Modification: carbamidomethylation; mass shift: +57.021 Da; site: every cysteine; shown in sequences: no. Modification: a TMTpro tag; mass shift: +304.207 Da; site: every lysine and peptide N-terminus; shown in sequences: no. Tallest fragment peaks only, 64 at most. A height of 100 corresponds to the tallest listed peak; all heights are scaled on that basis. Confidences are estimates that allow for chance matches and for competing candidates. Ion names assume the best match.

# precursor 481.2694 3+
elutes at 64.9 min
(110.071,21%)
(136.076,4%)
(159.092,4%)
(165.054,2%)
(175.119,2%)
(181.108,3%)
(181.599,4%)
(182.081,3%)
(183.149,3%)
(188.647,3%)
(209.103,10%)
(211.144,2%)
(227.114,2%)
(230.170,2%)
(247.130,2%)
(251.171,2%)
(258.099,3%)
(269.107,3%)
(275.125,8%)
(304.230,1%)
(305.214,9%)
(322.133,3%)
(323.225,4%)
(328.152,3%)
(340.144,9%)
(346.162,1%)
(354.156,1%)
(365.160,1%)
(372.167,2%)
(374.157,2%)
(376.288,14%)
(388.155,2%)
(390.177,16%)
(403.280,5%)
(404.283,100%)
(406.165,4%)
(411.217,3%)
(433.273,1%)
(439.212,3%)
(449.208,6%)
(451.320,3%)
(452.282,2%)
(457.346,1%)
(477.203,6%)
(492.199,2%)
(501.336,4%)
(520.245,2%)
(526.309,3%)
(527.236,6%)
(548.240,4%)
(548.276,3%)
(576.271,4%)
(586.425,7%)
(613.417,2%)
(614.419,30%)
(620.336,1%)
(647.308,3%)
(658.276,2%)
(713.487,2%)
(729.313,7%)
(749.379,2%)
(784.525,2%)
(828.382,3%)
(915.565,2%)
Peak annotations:
m/z 404.283: b1+
m/z 614.419: b3+
m/z 110.071: H immonium
m/z 390.177: y3+
m/z 376.288: a1+
m/z 209.103: internal-HA
m/z 305.214: tag ion
m/z 340.144: internal-AMH
m/z 275.125: internal-HH
m/z 586.425: a3+
m/z 729.313: y6+
m/z 477.203: internal-AMHH
m/z 527.236: y4+
m/z 501.336: b2+
m/z 406.165: internal-MHH
m/z 136.076: Y immonium
m/z 182.081: y1+
m/z 828.382: y7+
m/z 183.149: internal-PL-CO
m/z 269.107: internal-MH
m/z 181.108: internal-HA-CO
m/z 439.212: internal-VAMH
m/z 658.276: y5+
m/z 713.487: b4+
m/z 247.130: internal-HH-CO
m/z 211.144: internal-PL
m/z 784.525: b5+
m/z 915.565: b6+
m/z 372.167: y3-H2O+
m/z 346.162: internal-HHA
m/z 365.160: y6++
Likeliest peptide: VPLVAMHHAY [near certain]
Modified residues: only the fixed ones
Elemental formula: C61[13C]7H105N15[15N]2O15S
Monoisotopic mass: 1440.7872 Da
Organism: Mus musculus
Observed mass: 1440.786 Da
Peptide ends: one end was not made by the enzyme
Order not shown by the fragments: H8-A9

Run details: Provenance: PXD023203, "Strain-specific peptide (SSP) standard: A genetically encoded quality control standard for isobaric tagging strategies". This sample is of Mus musculus origin. Sample conditions: material: liver; mixed channels: liver from 8 mouse strains (129S1/SvImJ, A/J, C57BL/6J, CAST/EiJ, NOD/ShiLtJ, NZO/HlLtJ, PWK/PhJ, WSB/EiJ). Digestion: trypsin. MS instrument: Orbitrap Eclipse | fragmentation: HCD.